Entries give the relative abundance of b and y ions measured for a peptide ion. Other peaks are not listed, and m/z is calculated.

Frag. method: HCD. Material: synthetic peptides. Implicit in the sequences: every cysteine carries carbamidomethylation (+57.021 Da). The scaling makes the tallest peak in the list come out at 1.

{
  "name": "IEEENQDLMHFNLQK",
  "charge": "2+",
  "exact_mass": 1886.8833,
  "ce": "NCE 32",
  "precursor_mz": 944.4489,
  "x": [147.113,243.134,275.171,372.177,388.255,501.219,502.298,573.292,615.262,637.322,649.367,694.343,743.321,750.825,758.864,786.426,807.367,823.386,858.348,871.396,887.907,917.466,971.432,1030.550,1102.472,1145.577,1239.531,1273.636,1386.599,1387.679,1500.642,1516.721,1613.726,1645.764,1741.785,1774.807],
  "intensity": [0.29,1.00,0.31,0.37,0.26,0.15,0.50,0.01,0.10,0.03,0.57,0.14,0.09,0.07,0.17,0.75,0.05,0.32,0.18,0.11,0.14,0.52,0.09,0.36,0.05,0.49,0.16,0.15,0.09,0.33,0.20,0.13,0.08,0.11,0.05,0.02],
  "label": ["y1","b2","y2","b3","y3","b4","y4","y9^2","b5","y10^2","y5","y11^2","b6","b12^2","y12^2","y6","b13^2","y13^2","b7","b14^2","y14^2","y7","b8","y8","b9","y9","b10","y10","b11","y11","b12","y12","b13","y13","b14","y14"]
}

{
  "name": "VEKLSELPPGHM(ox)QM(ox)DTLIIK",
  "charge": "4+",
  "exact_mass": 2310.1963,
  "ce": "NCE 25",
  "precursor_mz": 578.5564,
  "x": [147.113,229.118,260.197,343.690,400.232,448.758,470.297,472.572,486.365,504.923,542.618,562.788,587.413,631.318,652.337,659.828,686.372,695.036,708.355,738.050,756.881,799.456,813.423],
  "intensity": [0.04,0.06,0.04,0.06,0.16,0.04,0.03,0.01,0.01,0.93,0.02,0.01,0.02,0.02,0.01,0.03,0.29,0.05,0.78,0.07,1.00,0.30,0.02],
  "label": ["y1","b2","y2","b6^2","b7^2","b8^2","b4","y12^3","y4","y13^3","y14^3","y9^2","y5","y10^2","y17^3","y11^2","b6","y18^3","y12^2","y19^3","y13^2","b7","y14^2"]
}

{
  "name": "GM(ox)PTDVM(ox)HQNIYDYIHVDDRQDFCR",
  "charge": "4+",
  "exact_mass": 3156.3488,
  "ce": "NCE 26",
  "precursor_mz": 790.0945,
  "x": [175.119,205.064,441.206,482.218,498.719,541.916,672.307,674.297,730.839,798.694,812.370,847.706,869.884,880.729,881.405,919.071,941.743,951.415,952.754,985.105,1007.957,1064.979,1129.008,1197.538,1256.540,1271.055],
  "intensity": [0.04,0.21,0.07,0.05,0.10,0.02,0.04,0.06,0.03,0.02,0.10,0.04,0.05,0.04,0.06,0.06,0.02,0.12,0.05,1.00,0.05,0.09,0.04,0.06,0.02,0.04],
  "label": ["y1","b2","y6^2","y3","y7^2","y12^3","y15^3","y10^2","y11^2","y18^3","y12^2","y19^3","y13^2","y20^3","y6","y21^3","b23^3","y14^2","y22^3","y23^3","y15^2","y16^2","y17^2","y18^2","b11","y19^2"]
}

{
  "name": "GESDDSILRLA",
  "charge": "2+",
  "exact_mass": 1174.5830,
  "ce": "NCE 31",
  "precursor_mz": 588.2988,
  "x": [187.071,203.139,274.103,359.240,472.324,585.408,672.440,787.467,902.494,973.458,989.526],
  "intensity": [0.58,0.07,0.10,0.37,0.52,0.28,0.56,0.58,0.40,0.13,1.00],
  "label": ["b2","y2","b3","y3","y4","y5","y6","y7","y8","b9","y9"]
}

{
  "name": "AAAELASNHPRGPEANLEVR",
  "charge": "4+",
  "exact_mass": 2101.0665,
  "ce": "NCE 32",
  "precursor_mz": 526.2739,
  "x": [143.081,175.119,214.119,274.187,343.161,403.230,456.245,458.913,464.248,496.927,516.314,525.938,527.282,549.617,567.289,570.810,587.311,614.314,619.336,630.326,654.005,677.684,687.865,728.357,736.866,744.887,788.403,823.922,880.464,944.985],
  "intensity": [1.00,0.18,0.17,0.49,0.06,0.11,0.05,0.06,0.04,0.05,0.05,0.29,0.07,0.44,0.04,0.03,0.78,0.03,0.87,0.35,0.77,0.15,0.25,0.04,0.03,0.17,0.64,0.79,0.47,0.05],
  "label": ["b2","y1","b3","y2","b4","y3","b5","y12^3","y8^2","y13^3","y4","y14^3","b6","y15^3","b17^3","y10^2","y16^3","b7","y11^2","y17^3","y18^3","y19^3","y12^2","b8","b15^2","y13^2","y14^2","y15^2","y16^2","y17^2"]
}

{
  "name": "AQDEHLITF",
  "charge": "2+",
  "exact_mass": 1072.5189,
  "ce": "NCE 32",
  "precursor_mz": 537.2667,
  "x": [166.086,200.103,267.134,291.119,347.661,444.173,581.231,630.361,694.315,807.400,874.430,908.447],
  "intensity": [0.99,0.27,0.91,0.04,0.06,0.03,0.43,0.03,1.00,0.56,0.12,0.14],
  "label": ["y1","b2","y2","b5^2","b6^2","b4","b5","y5","b6","b7","y7","b8"]
}

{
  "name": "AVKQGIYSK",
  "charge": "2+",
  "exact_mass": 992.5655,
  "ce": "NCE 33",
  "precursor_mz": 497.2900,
  "x": [147.113,171.113,234.145,299.208,348.190,397.208,412.237,427.266,461.771,484.288,510.292,567.314,597.372,695.372,760.435,823.467,847.467,922.536],
  "intensity": [0.44,0.26,0.57,0.05,0.02,0.49,0.87,0.28,0.17,0.03,0.08,0.70,0.07,0.78,0.03,1.00,0.03,0.04],
  "label": ["y1","b2","y2","b3","y6^2","y3","y7^2","b4","y8^2","b5","y4","y5","b6","y6","b7","y7","b8","y8"]
}

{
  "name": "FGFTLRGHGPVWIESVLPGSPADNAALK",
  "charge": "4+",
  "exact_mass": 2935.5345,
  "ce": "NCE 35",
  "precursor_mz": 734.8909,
  "x": [147.113,205.097,260.197,331.234,400.219,402.271,443.735,452.572,458.743,487.254,516.314,520.772,533.281,535.780,577.314,585.314,631.341,665.360,670.364,678.354,702.378,713.378,722.398,734.886,734.896,769.408,779.420,799.417,799.431,842.933,869.443,884.467,886.463,892.468,911.489,916.479,943.484,949.010,973.500,1040.537,1169.621,1355.701],
  "intensity": [0.21,0.03,0.13,0.05,0.43,0.04,0.06,0.02,0.02,0.12,0.19,0.55,0.02,0.06,0.04,0.56,0.14,0.11,0.05,0.77,0.19,0.06,0.08,0.66,0.66,0.05,0.03,1.00,1.00,0.39,0.10,0.23,0.14,0.12,0.03,0.21,0.24,0.06,0.11,0.52,0.12,0.04],
  "label": ["y1","b2","y2","y3","y8^2","y4","y9^2","b12^3","b8^2","b9^2","y5","y11^2","b14^3","b10^2","y12^2","b11^2","y6","b18^3","y14^2","b12^2","y7","b20^3","b6","y15^2","b13^2","b22^3","b7","b14^2","y8","b15^2","b25^3","y17^2","y9","b16^2","y26^3","b8","y10","b17^2","b9","y11","b11","b12"]
}

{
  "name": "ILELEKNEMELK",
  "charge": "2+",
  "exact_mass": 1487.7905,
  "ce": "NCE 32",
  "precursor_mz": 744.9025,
  "x": [147.113,227.175,260.197,356.218,389.239,446.234,469.302,485.266,510.755,520.280,567.297,598.345,631.818,649.323,688.361,726.440,763.365,840.483,891.460,969.525,1020.503,1100.566,1133.587,1229.608,1262.630,1342.692,1375.714],
  "intensity": [0.52,1.00,0.67,0.73,0.13,0.05,0.09,0.18,0.05,0.19,0.33,0.07,0.57,0.10,0.75,0.02,0.40,0.04,0.48,0.12,0.55,0.08,0.47,0.19,0.66,0.04,0.07],
  "label": ["y1","b2","y2","b3","y3","y7^2","b4","b8^2","y8^2","y4","y9^2","b5","y10^2","y5","y11^2","b6","y6","b7","y7","b8","y8","b9","y9","b10","y10","b11","y11"]
}

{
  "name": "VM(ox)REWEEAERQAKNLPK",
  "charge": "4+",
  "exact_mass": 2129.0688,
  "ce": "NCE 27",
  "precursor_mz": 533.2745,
  "x": [147.113,202.110,244.166,247.111,266.631,318.866,357.250,359.671,385.560,424.192,428.574,471.293,471.588,477.796,488.713,532.255,542.317,577.836,628.662,629.644,642.357,661.995,677.674,706.878,718.334,766.352,799.918,830.399,847.377],
  "intensity": [0.14,0.01,1.00,0.02,0.04,0.06,0.01,0.13,0.05,0.14,0.12,0.07,0.04,0.02,0.08,0.05,0.07,0.25,0.17,0.07,0.44,0.04,0.42,0.22,0.07,0.02,0.03,0.02,0.03],
  "label": ["y1","b3^2","y2","b2","b4^2","y8^3","y3","b5^2","y10^3","b6^2","y11^3","y4","y12^3","y8^2","b7^2","b4","y9^2","y10^2","y15^3","b15^3","y11^2","b16^3","y16^3","y12^2","b5","b12^2","y13^2","b13^2","b6"]
}